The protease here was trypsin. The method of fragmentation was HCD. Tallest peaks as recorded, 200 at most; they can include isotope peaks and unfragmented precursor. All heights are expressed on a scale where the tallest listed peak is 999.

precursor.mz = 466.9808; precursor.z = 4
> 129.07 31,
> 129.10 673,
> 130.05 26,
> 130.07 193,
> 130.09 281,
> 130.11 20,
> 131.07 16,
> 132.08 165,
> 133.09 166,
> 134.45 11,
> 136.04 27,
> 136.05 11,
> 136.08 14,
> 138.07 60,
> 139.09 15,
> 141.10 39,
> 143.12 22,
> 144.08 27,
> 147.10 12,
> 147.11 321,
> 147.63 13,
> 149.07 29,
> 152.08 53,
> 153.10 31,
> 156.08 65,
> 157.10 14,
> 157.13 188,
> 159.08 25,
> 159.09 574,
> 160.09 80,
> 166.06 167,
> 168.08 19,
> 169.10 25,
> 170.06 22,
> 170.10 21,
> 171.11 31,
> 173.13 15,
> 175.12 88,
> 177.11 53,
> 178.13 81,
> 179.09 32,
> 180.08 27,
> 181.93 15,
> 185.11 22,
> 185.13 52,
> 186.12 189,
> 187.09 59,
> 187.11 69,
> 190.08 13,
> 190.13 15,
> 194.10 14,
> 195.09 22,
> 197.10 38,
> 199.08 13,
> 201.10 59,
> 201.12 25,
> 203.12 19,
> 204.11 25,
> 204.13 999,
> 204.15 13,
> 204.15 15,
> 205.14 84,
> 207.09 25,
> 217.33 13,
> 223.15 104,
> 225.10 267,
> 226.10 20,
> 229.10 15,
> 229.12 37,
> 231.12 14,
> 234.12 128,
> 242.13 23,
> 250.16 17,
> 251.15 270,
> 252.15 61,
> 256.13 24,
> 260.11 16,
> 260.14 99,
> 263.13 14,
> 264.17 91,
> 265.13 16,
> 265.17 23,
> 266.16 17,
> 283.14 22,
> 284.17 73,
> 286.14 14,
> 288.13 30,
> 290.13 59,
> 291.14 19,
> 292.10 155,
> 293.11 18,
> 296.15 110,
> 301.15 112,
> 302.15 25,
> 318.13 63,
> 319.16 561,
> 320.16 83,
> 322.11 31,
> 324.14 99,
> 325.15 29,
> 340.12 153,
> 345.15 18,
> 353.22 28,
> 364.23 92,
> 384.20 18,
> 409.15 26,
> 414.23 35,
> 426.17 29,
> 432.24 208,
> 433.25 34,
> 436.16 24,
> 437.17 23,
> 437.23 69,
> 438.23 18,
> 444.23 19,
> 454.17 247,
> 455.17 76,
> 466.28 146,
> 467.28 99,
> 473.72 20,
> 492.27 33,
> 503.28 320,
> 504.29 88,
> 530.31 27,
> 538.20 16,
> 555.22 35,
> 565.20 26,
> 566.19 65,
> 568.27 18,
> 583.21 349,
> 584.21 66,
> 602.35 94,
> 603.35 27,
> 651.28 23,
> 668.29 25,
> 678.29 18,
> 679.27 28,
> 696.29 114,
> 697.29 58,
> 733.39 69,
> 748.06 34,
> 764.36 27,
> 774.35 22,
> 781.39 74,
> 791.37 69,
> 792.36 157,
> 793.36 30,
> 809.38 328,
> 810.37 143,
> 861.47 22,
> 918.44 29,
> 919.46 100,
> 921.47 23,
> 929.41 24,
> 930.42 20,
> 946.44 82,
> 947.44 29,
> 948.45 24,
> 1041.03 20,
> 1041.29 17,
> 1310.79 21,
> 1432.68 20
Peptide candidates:
1. HSDNELLHWMVALDGK	confident, 99%
Modified residues: none | Calculated mass: 1863.8938 Da | Matched intensity: 71% | Neutral mass: 1863.894 Da
Ion assignments: 129.10 -> y1-H2O, 130.09 -> y1-NH3, 143.12 -> int VA-CO, 147.11 -> y1, 157.13 -> int AL-CO, 159.09 -> imm W, 160.09 -> imm W M+1, 171.11 -> int VA, 185.13 -> int AL, 186.12 -> y2-H2O, 187.11 -> y2-NH3, 197.10 -> a2, 201.12 -> int LD-CO, 203.12 -> int MV-CO, 204.13 -> y2, 205.14 -> y2 M+1, 207.09 -> b2-H2O, 223.15 -> int LH-CO, 225.10 -> b2, 226.10 -> b2 M+1, 229.12 -> int LD, 231.12 -> int MV, 251.15 -> int LH, 252.15 -> int LH M+1, 286.14 -> int LDG, 290.13 -> int WM-CO, 291.14 -> int WM-CO M+1, 296.15 -> int HW-CO, 301.15 -> y3-H2O, 302.15 -> int MVA, 318.13 -> int WM, 319.16 -> y3, 320.16 -> y3 M+1, 322.11 -> b3-H2O, 324.14 -> int HW, 325.15 -> int HW M+1, 340.12 -> b3, 364.23 -> int LLH, 414.23 -> y4-H2O, 426.17 -> a4, 432.24 -> y4, 433.25 -> y4 M+1, 436.16 -> b4-H2O, 437.23 -> int LHW, 438.23 -> int LHW M+1, 454.17 -> b4, 455.17 -> b4 M+1, 473.72 -> b8 2+, 503.28 -> y5, 504.29 -> y5 M+1, 555.22 -> a5, 565.20 -> b5-H2O, 568.27 -> int LHWM, 583.21 -> b5, 584.21 -> b5 M+1, 602.35 -> y6, 603.35 -> y6 M+1, 678.29 -> b6-H2O, 679.27 -> b6-NH3, 696.29 -> b6, 697.29 -> b6 M+1, 733.39 -> y7, 792.36 -> b7-NH3, 793.36 -> b7-NH3 M+1, 809.38 -> b7, 810.37 -> b7 M+1, 918.44 -> a8, 919.46 -> y8, 929.41 -> b8-NH3, 930.42 -> b8-NH3 M+1, 946.44 -> b8, 947.44 -> b8 M+1, 948.45 -> b8 M+2